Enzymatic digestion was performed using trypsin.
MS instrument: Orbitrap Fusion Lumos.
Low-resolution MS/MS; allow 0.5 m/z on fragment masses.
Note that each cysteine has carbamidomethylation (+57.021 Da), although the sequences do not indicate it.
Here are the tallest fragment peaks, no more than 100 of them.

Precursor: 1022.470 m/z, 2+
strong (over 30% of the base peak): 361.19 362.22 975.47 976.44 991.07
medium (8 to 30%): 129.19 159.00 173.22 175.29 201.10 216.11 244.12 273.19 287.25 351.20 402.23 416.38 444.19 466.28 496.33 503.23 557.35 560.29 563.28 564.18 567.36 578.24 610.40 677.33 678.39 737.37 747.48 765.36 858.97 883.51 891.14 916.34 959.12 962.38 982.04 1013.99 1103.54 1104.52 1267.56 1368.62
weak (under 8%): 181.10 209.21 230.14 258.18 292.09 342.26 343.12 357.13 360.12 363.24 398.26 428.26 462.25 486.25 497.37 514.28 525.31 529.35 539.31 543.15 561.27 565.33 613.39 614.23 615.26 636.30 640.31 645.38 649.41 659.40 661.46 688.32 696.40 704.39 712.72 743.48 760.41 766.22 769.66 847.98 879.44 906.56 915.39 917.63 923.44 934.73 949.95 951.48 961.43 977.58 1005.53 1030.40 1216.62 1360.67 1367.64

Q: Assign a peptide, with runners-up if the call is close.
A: SQGSM[Oxidation]AVTYKPLSDSDWR (almost certain)

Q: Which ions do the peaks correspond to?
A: 159.00 = immonium W; 216.11 = b(2); 273.19 = b(3); 342.26 = b(4)-18; 343.12 = b(4)-17; 360.12 = b(4); 361.19 = y(2); 362.22 = y(2)+i; 560.29 = b(6)-18; 563.28 = y(4); 564.18 = y(4)+i; 578.24 = b(6); 649.41 = a(7); 659.40 = b(7)-18; 677.33 = b(7); 678.39 = y(5); 765.36 = y(6); 766.22 = y(6)+i; 923.44 = b(9)-18; 975.47 = y(8); 1103.54 = y(9); 1367.64 = y(11)

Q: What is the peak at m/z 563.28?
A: Ion: y(4). m/z: 563.28. Corresponds to the last 4 residues (SDWR), charge 1+.